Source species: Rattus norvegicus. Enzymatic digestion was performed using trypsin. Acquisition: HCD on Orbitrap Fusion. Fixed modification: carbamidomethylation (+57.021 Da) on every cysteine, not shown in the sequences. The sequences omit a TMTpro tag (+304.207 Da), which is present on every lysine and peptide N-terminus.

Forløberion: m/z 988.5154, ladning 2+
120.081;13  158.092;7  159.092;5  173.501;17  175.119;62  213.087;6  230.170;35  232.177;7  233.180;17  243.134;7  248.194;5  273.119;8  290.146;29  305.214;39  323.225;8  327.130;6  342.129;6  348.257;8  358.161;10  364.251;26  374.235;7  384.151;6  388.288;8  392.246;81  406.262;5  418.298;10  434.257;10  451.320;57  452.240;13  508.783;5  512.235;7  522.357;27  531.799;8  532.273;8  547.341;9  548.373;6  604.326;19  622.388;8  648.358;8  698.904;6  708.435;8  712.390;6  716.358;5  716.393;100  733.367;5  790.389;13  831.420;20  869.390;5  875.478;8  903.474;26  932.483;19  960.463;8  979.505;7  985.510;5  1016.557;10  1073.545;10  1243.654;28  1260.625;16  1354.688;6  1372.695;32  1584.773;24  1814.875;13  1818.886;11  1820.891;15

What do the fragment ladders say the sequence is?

For precursor m/z 988.5154 and charge 2+: neutral mass 1975.016 Da.

For the y series, read from the C-terminus and start from water plus a proton (19.018):
y1 175.119: +156.101 = R
y2 290.146: +115.027 = D
y4 532.273: +242.127 = a gap that could be E + L/I
y6 716.393: +184.120 = a gap that could be A + L/I
y7 831.420: +115.027 = D
y8 960.463: +129.043 = E
y9 1073.545: +113.082 = L/I
y11 1243.654: +170.109 = a gap that could be A + V, or G + L/I
y12 1372.695: +129.041 = E
y14 1584.773: +212.078 = a gap that could be D + P
From the end of the y ladder to the whole peptide (MH+): 391.25 = S with the terminal +304.21

b series | from N-terminus | start H+ (1.007):
b1 392.246: +391.239 = S with the terminal +304.21
b3 604.326: +212.080 = a gap that could be D + P
b4 733.367: +129.041 = E
b5 790.389: +57.022 = G
b6 903.474: +113.085 = L/I
b7 1016.557: +113.083 = L/I
b9 1260.625: +244.068 = a gap that could be D + E

Combined: S[212.080 Da]EGLLED[184.120 Da][242.127 Da]DR. These steps give only the mass of each gap. L = Leu or Ile.

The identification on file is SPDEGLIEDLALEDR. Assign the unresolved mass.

The gap of 212.080 is PD, calculated 212.080.
The gap of 184.120 is LA, calculated 184.121.
The gap of 242.127 is LE, calculated 242.127.
Its calculated mass is 1975.007 Da, and the precursor gives 1975.016.

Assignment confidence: 90%
Peaks accounted for:
158.092 y1-NH3
175.119 y1
213.087 internal PD
243.134 internal IE
273.119 y2-NH3
290.146 y2
305.214 cleaved tag
342.129 internal PDE
358.161 internal IED
364.251 a1
392.246 b1
512.235 internal PDEGL
532.273 y4
604.326 b3
716.393 y6
733.367 b4
790.389 b5
831.420 y7
875.478 a6
903.474 b6
960.463 y8
979.505 parent-H2O^2
1016.557 b7
1073.545 y9
1243.654 y11
1260.625 b9
1354.688 y12-H2O
1372.695 y12
1584.773 y14